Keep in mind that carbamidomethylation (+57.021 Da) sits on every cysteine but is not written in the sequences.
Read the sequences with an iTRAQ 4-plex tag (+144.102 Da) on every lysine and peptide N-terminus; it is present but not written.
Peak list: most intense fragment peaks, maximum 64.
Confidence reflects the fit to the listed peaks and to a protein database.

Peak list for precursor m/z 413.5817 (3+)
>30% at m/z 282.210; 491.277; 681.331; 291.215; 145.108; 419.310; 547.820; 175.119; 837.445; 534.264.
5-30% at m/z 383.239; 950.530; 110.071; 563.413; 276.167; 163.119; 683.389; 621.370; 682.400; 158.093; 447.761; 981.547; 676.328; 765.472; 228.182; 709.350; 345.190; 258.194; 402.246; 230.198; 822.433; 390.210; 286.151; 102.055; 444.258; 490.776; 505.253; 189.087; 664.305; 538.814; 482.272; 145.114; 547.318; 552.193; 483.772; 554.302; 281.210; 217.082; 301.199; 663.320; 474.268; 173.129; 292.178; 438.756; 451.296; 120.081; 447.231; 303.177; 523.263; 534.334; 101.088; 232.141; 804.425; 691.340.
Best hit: ISESDKK (confident, 98%)
PTMs: only the fixed ones
Elemental formula: C45[13C]9H95N12[15N]3O17
Monoisotopic mass: 1237.7243 Da
Error: -0.9 ppm
Cleavages seen: 5 of 6
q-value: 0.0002
Order taken from the database: S4-D5
Interpreted peaks: y2++ = 282.21; y6++ = 491.28; y1 = 291.22; cleaved tag = 145.11; y4++ = 383.24; y2 = 563.41; y5++ = 447.76; y6 = 981.55; b5 = 676.33; y4 = 765.47; b1 = 258.19; a1 = 230.20; E immonium = 102.06; y6-H2O++ = 482.27; b3 = 474.27; y5-H2O++ = 438.76

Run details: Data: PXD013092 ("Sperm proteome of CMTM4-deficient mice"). Biological source: Mus musculus. Sample conditions: material: sperm; itraq mix: Cmtm4 knockout and wild type. Proteins were subjected to digestion with trypsin. Acquired on Q Exactive.